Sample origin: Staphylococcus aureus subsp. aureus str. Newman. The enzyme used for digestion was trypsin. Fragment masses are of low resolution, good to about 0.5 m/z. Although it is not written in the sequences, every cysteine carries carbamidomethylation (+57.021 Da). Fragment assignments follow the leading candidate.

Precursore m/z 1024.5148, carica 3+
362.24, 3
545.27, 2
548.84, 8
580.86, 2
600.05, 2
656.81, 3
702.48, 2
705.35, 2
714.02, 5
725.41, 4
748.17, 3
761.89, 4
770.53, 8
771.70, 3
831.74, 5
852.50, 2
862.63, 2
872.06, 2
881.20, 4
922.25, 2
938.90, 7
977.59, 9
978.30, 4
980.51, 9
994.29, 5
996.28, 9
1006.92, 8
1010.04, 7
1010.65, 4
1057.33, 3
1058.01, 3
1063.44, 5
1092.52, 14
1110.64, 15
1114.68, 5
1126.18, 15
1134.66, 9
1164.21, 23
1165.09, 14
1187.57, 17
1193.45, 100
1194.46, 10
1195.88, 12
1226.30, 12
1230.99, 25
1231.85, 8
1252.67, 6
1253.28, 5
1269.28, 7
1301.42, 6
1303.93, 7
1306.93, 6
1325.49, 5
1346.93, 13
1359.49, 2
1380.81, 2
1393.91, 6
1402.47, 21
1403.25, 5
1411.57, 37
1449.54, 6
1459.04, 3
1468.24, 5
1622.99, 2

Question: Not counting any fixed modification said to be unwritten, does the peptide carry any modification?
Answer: No, nothing to report.

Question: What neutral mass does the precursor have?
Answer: A neutral mass of 3070.523 Da follows from (m/z − 1.00728) × 3.

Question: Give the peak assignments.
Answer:
1411.57  y25²⁺
1402.47  y25-H2O²⁺
1110.64  y19²⁺
1346.93  y24²⁺
1195.88  y21²⁺
996.28  y17²⁺
770.53  y6
1252.67  y22²⁺
831.74  y14²⁺
1063.44  b10-H2O
725.41  y12²⁺
881.20  y15²⁺
362.24  b3-H2O
771.70  y6 iso1
872.06  y15-H2O²⁺
1380.81  b25²⁺
862.63  b16²⁺
852.50  b8

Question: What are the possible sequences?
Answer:
1. HIESTNGINDDDVIVTHDAVRPFLTHR | secure, 99%